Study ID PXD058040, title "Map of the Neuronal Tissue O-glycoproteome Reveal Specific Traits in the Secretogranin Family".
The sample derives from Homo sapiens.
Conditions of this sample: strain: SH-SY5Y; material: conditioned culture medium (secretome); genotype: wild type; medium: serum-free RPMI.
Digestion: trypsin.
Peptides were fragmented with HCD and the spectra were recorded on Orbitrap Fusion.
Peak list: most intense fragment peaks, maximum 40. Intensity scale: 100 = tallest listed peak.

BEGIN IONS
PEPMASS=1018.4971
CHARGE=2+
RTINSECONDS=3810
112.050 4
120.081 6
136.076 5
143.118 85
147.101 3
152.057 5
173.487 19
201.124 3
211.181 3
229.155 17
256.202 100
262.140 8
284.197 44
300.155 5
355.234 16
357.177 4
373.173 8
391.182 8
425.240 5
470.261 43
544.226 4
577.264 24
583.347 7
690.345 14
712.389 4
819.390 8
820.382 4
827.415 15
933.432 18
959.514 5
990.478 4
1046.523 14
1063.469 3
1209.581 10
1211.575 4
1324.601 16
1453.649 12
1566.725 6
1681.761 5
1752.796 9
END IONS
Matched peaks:
* 262.140 = y_2
* 391.182 = y_3
* 577.264 = y_4
* 690.345 = y_5
* 819.390 = y_6
* 933.432 = y_7
* 1046.523 = y_8
* 1209.581 = y_9
* 1324.601 = y_10
* 1453.649 = y_11
* 1566.725 = y_12
* 1681.761 = y_13
* 1752.796 = y_14
* 284.197 = b_2
* 355.234 = b_3
* 470.261 = b_4
* 583.347 = b_5
* 712.389 = b_6
* 827.415 = b_7
* 990.478 = b_8
* 373.173 = y_3-H2O
* 143.118 = a_1
* 256.202 = a_2
* 300.155 = internal LAD
* 357.177 = internal LNE
* 136.076 = imm(Y)
ID: [Carbamidomethyl]-ILADLEDYLNELWEDK
Conf.: 70%
Other possibilities: another sequence or form - 30%
Neutral mass: 2034.980 Da